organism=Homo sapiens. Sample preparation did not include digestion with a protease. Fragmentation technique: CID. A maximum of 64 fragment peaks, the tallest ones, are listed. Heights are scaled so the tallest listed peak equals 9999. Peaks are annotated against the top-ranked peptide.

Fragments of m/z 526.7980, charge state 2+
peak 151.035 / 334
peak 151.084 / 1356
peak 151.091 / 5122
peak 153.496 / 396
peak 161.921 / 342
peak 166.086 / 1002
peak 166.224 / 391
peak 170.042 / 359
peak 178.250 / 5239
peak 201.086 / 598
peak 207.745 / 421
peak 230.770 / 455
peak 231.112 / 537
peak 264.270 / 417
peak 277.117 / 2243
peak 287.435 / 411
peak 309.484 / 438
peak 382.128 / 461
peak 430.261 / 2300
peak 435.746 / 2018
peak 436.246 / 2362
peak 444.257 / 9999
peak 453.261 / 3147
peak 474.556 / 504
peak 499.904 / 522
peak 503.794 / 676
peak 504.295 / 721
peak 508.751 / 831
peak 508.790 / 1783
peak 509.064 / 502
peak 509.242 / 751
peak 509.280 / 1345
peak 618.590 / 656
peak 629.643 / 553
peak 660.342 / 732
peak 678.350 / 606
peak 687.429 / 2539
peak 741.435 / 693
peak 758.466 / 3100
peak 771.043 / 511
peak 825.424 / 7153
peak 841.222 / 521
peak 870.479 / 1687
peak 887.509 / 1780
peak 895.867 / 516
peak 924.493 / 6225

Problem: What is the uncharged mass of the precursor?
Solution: 1051.581 Da; that is (m/z − 1.00728) times 2.

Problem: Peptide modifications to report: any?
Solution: Modifications to report: none.

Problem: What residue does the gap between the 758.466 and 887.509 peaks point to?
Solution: Difference 129.043, in line with glutamate (E) (residue mass 129.043).

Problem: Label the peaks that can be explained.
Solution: 166.086 [y1], 201.086 [AE internal], 277.117 [y2-H2O], 435.746 [b8-NH3 2+], 444.257 [b8 2+], 660.342 [y6-H2O], 678.350 [y6], 687.429 [b6], 741.435 [b7-NH3], 758.466 [b7], 825.424 [y7], 870.479 [b8-NH3], 887.509 [b8], 924.493 [y8]

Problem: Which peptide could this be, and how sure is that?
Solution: KVFRGVAEF (prob. 0.99)